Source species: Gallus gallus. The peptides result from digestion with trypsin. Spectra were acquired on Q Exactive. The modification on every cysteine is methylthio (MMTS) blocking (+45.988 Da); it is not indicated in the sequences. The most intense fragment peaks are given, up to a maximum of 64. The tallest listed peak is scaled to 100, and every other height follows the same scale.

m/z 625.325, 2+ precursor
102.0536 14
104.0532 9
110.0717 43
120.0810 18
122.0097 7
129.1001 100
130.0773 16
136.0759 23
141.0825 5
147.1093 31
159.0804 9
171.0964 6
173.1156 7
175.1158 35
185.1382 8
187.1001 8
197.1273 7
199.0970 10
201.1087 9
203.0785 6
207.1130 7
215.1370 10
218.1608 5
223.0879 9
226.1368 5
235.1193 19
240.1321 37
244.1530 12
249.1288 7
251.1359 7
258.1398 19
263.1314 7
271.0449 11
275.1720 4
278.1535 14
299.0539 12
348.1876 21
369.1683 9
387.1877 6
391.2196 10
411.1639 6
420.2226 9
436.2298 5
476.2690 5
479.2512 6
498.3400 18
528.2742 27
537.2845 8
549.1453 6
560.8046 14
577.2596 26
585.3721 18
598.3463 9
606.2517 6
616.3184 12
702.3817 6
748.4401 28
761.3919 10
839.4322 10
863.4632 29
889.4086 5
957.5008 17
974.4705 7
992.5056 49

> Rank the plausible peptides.
EKEDYSPLIR (99%)

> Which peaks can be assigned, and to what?
102.05 → a1
136.08 → imm Y
240.13 → b2-H2O
387.19 → b3
498.34 → y4
560.80 → y9 2+
585.37 → y5
616.32 → precursor-H2O 2+
748.44 → y6
863.46 → y7
992.51 → y8

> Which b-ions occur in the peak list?
b3.

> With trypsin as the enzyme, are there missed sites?
Yes, 1; the enzyme did not cut after K2.

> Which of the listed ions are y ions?
y4, y5, y6, y7, y8 and y9.

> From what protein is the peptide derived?
Ubiquitin-protein ligase E3A (UBE3A, A0A8V0YL05), residues 179 to 188.